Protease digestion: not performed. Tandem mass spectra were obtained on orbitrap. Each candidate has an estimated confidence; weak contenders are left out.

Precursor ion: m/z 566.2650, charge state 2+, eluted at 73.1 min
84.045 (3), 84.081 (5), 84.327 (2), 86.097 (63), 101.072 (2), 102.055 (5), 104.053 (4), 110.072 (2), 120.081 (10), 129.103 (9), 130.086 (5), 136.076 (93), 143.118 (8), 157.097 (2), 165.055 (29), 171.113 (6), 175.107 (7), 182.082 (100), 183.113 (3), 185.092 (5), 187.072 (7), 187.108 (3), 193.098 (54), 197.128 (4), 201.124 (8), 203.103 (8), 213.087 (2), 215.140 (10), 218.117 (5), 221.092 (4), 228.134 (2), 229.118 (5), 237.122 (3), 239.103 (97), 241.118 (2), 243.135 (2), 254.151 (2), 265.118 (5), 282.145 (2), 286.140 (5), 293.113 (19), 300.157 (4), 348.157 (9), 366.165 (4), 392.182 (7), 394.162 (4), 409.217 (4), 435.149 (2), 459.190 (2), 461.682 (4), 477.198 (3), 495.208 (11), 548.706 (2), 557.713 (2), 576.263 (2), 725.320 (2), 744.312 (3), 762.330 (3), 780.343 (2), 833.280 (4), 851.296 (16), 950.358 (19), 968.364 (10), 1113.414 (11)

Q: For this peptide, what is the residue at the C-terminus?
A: Y, tyrosine.

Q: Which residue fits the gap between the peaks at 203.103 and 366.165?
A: Peak-to-peak difference 163.062; matches tyrosine (Y), residue mass 163.063.

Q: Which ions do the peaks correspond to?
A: 182.082 -> y1+ +Y, 239.103 -> y2+ +G, 203.103 -> b2+ +TT, 366.165 -> b3+ +Y, 495.208 -> b4+ +E, 780.343 -> b7+ +VEG, 221.092 -> y2-H2O+, 185.092 -> b2-H2O+, 348.157 -> b3-H2O+, 477.198 -> b4-H2O+, 576.263 -> b5-H2O+, 762.330 -> b7-H2O+, 175.107 -> a2+, 143.118 -> internal GI-CO, 171.113 -> internal GI, 187.072 -> internal EG, 201.124 -> internal EV-CO, 228.134 -> internal GIG, 229.118 -> internal EV, 237.122 -> internal TY-CO, 265.118 -> internal TY, 282.145 -> internal EGI-H2O, 286.140 -> internal VEG, 293.113 -> internal YE, 300.157 -> internal EGI, 392.182 -> internal YEV, 394.162 -> internal TYE, 84.045 -> imm(E-H2O), 86.097 -> imm(L/I), 102.055 -> imm(E), 136.076 -> imm(Y)

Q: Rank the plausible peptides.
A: TTYEVEGIGY (confidence 99%)